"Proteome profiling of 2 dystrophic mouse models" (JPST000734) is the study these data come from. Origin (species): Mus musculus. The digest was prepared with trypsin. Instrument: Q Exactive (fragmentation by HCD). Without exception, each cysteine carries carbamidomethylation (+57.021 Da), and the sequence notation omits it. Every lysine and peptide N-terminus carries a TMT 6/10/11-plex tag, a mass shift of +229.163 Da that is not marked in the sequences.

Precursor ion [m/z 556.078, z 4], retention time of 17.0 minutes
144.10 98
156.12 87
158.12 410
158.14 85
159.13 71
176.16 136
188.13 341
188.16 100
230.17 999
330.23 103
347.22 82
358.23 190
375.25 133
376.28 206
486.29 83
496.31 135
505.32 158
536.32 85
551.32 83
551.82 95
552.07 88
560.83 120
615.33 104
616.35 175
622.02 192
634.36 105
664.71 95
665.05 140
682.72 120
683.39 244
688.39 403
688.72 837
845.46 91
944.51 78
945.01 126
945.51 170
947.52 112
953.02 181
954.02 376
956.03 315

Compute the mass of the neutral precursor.
2220.283 Da. Working: subtract the proton mass 1.00728 from the m/z, then multiply by 4.

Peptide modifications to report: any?
No.

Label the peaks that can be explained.
whole tag (230.17) | y1 (376.28) | b1 (358.23) | y3-18 (616.35) | y2 (505.32) | y4(2+) (496.31) | y5(2+) (560.83) | y3 (634.36) | b3 (615.33) | a1 (330.23) | precursor-17(4+) (551.82) | precursor-17(4+)+i (552.07) | y7(3+) (536.32) | b2 (486.29) | b5(2+) (551.32)

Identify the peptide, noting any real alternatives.
QQEKEEKEEK (99%)

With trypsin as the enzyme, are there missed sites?
2 in total, after K4 and K7.

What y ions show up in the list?
y1, y2, y3, y4, y5 and y7.

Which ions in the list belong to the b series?
b1, b2, b3 and b5.